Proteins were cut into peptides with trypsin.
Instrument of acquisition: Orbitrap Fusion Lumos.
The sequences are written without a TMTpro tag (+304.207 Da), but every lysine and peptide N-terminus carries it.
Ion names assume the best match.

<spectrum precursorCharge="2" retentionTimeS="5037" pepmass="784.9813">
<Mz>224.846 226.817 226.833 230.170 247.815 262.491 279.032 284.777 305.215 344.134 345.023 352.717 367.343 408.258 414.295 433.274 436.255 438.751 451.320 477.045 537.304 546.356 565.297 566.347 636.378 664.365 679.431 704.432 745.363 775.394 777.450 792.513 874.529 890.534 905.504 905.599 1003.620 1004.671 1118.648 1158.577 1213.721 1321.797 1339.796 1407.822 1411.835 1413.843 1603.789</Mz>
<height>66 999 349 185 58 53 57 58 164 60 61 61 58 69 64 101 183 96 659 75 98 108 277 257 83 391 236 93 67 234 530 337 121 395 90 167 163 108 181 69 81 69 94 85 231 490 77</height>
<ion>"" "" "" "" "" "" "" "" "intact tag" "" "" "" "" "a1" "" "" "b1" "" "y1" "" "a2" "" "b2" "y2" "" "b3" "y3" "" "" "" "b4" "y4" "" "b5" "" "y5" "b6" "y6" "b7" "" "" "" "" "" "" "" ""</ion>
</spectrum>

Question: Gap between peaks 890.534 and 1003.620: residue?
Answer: Measured gap 113.086 versus residue mass 113.084: a match to leucine or isoleucine (L/I).

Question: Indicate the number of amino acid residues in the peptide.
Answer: The peptide is 8 residues long.

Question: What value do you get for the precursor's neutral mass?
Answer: The m/z less the proton mass (1.00728), all multiplied by 2, is 1567.948 Da.

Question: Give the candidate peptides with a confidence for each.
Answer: MQ(+0.98)VILLDK - 99%

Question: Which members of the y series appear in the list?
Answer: y1, y2, y3, y4, y5 and y6.

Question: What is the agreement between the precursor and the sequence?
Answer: The calculated m/z is 784.9825, so the error is -1.5 ppm.